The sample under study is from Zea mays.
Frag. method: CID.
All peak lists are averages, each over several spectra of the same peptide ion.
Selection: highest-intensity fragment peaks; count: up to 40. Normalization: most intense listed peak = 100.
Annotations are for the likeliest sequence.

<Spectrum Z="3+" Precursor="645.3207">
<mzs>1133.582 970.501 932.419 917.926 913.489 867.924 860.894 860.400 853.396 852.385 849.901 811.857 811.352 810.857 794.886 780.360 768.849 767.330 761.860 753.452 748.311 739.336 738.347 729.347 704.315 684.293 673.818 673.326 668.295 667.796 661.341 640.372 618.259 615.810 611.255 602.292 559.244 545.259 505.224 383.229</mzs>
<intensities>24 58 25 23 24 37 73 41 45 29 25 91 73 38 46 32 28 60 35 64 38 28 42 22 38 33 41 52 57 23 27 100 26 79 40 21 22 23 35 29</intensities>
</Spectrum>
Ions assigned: 383.229 y3+, 505.224 internal-FLED, 615.810 y11++, 640.372 y6+, 673.326 y12++, 673.818 y12++ iso1, 704.315 b6+, 753.452 y7+, 867.924 y15++, 913.489 y8+, 970.501 y9+, 1133.582 y10+
Candidate: AQFLEDPYGC(+57.02)LGSLHVK
P(correct): 99%
PTMs: carbamidomethylation on C10
Molecular formula: C87H132N22O26S
Calculated monoisotopic mass: 1932.9404 Da
Share of listed intensity explained: 35%
Bond coverage: 9 of 16
Residues the ladder does not order: A1-Q2, F3-E5, G12-L14, H15-K17